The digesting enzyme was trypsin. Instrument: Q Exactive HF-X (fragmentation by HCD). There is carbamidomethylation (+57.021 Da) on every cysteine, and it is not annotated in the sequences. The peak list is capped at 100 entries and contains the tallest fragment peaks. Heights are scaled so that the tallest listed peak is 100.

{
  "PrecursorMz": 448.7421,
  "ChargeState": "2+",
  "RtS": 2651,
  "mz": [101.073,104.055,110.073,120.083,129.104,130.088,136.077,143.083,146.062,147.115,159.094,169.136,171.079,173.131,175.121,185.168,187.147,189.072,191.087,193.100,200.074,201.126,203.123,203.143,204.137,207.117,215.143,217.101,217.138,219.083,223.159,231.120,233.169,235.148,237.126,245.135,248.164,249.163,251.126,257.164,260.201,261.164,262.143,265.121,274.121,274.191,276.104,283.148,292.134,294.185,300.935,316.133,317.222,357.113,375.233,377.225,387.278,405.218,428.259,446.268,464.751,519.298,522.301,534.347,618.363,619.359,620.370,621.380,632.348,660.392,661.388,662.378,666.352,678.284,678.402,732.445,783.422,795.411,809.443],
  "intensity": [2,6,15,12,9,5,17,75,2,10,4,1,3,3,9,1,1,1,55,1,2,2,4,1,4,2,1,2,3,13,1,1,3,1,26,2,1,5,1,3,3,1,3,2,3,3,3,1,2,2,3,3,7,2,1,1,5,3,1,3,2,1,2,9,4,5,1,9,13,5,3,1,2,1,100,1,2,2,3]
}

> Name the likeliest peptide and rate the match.
SMGSFIVR
Confidence: 99%

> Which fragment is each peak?
175.12 = y1, 274.19 = y2, 387.28 = y3, 534.35 = y4, 621.38 = y5, 678.40 = y6, 809.44 = y7, 219.08 = b2, 276.10 = b3, 257.16 = y2-NH3, 660.39 = y6-H2O, 191.09 = a2, 189.07 = int(MG), 233.17 = int(FI-CO), 261.16 = int(FI), 274.12 = int(GSF-H2O), 292.13 = int(GSF), 405.22 = int(GSFI), 104.06 = imm. M, 120.08 = imm. F

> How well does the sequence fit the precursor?
m/z calculated: 448.7366. Resulting error: +12.3 ppm.

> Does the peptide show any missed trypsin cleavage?
Count: 0.